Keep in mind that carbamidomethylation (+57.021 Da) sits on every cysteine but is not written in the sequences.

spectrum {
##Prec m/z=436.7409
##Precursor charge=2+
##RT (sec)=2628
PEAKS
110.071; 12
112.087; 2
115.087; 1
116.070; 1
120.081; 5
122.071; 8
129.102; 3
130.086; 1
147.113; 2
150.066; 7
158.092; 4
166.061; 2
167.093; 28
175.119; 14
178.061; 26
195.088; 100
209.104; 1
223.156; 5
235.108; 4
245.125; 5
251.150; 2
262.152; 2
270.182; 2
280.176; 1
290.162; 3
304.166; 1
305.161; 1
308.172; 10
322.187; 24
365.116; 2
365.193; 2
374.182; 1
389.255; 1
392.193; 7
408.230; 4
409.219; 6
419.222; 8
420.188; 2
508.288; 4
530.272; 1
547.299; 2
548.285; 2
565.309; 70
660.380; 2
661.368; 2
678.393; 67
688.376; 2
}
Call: GHIGVFSR
ID confidence: near certain, 99%
PTMs: none | Chemical formula: C39H61N13O10 | Theoretical neutral mass: 871.4664 Da | Backbone bonds with an ion: 7 of 7 | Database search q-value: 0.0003 | Measured neutral mass: 871.467 Da
Peak identities: 175.119 y1, 262.152 y2, 409.219 y3, 508.288 y4, 565.309 y5, 678.393 y6, 408.230 y7^2, 195.088 b2, 308.172 b3, 365.193 b4, 158.092 y1-NH3, 245.125 y2-NH3, 392.193 y3-NH3, 547.299 y5-H2O, 548.285 y5-NH3, 660.380 y6-H2O, 661.368 y6-NH3, 290.162 b3-H2O, 167.093 a2, 280.176 a3, 223.156 internal HI-CO, 235.108 internal FS, 251.150 internal HI, 270.182 internal IGV, 304.166 internal GVF, 110.071 immonium H, 112.087 immonium R-NH3, 120.081 immonium F

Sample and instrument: Digestion of the proteins employed trypsin. Instrument: Orbitrap Exploris 480, HCD.